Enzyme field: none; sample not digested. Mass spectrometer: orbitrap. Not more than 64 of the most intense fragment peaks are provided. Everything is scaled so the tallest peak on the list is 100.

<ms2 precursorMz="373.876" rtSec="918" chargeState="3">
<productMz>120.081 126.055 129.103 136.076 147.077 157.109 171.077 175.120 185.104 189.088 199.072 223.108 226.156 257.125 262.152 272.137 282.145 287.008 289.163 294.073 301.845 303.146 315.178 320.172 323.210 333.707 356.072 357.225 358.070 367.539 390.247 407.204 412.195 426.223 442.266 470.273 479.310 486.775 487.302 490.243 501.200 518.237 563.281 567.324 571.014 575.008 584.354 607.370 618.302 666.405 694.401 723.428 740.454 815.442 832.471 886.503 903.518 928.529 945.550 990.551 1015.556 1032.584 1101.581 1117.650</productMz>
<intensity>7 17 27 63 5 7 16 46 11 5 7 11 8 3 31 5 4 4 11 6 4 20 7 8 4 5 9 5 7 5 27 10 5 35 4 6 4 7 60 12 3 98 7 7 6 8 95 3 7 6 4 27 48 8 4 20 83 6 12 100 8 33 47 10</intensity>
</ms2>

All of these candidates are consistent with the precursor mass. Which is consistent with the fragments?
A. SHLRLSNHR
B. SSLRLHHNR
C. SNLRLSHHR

SSLRLHHNR, choice B. Per candidate, the matched b and y ions number 6 for A, 9 for B and 3 for C.

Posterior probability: 99%
Peak labels:
- 175.120: y1+
- 426.223: y3+
- 1032.584: y8+
- 945.550: y7+
- 289.163: y2+
- 1015.556: y8-NH3+
- 815.442: y6-NH3+
- 563.281: y4+
- 157.109: y1-H2O+
- 666.405: a6+
- 928.529: y7-NH3+
- 147.077: a2+
- 272.137: y2-NH3+
- 832.471: y6+
- 694.401: b6+
- 282.145: y4++